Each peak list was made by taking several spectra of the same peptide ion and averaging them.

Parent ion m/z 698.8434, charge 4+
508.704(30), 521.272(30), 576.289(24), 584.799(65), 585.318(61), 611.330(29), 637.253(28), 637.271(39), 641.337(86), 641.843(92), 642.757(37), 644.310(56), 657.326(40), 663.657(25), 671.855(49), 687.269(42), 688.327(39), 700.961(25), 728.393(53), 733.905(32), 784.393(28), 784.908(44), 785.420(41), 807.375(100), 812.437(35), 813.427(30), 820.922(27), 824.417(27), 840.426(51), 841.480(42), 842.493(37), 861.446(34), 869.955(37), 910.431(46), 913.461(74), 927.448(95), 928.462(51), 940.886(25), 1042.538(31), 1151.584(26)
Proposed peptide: GLKDETYC(+57.02)SDGTALIQISGTAVHNNK
Estimated probability: 0.90
Could also be: none found
Elemental formula: C117H190N34O43S
Calculated monoisotopic mass: 2791.3447 Da
Share of listed intensity explained: 51%
Marked peaks: 611.330 y5; 840.426 y8; 927.448 y9; 584.799 y11^2; 641.337 y12^2; 812.437 y16^2; 869.955 y17^2; 913.461 y18^2; 644.310 b6; 807.375 b7; 910.431 y9-17; 1151.584 y11-17; 576.289 y11-17^2; 861.446 y17-17^2; 641.843 y12^2 iso1; 928.462 y9 iso1

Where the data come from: The sample derives from Zea mays. The spectra were recorded with CID fragmentation.